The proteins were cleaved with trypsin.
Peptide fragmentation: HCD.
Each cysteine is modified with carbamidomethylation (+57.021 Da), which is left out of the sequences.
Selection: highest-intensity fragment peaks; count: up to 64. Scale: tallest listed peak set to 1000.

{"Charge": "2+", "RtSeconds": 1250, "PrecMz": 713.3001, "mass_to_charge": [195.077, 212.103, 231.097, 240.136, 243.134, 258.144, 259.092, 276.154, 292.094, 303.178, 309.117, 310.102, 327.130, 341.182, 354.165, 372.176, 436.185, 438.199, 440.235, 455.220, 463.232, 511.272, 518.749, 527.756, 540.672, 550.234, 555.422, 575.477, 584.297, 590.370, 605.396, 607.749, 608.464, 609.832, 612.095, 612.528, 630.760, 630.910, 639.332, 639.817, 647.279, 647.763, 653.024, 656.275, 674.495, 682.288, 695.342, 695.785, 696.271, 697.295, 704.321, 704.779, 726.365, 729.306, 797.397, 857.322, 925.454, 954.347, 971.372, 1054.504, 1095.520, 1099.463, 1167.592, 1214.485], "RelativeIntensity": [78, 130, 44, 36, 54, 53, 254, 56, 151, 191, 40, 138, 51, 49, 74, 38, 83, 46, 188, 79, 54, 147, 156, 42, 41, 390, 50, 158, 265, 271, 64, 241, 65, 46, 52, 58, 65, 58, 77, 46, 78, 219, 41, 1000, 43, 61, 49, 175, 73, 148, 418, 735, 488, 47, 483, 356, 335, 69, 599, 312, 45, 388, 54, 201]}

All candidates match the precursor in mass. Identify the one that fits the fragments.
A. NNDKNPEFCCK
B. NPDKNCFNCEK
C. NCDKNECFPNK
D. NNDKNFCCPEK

NPDKNCFNCEK, labeled B. Matching b and y ions: 1 for A, 14 for B, 2 for C and 2 for D.

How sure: 99%
Annotated peaks: y10^2 at 656.275 | precursor-NH3^2 at 704.779 | y7 at 971.372 | y4 at 550.234 | y8 at 1099.463 | y6 at 857.322 | y9^2 at 607.749 | y10-NH3^2 at 647.763 | y9 at 1214.485 | y5 at 697.295 | b3-NH3 at 310.102 | b2 at 212.103 | y3 at 436.185 | b4 at 455.220 | b2-NH3 at 195.077 | y10-H2O^2 at 647.279 | y7-NH3 at 954.347 | y2 at 276.154 | y2-H2O at 258.144 | b3 at 327.130 | PDK internal at 341.182 | b6 at 729.306 | b4-NH3 at 438.199 | b3-H2O at 309.117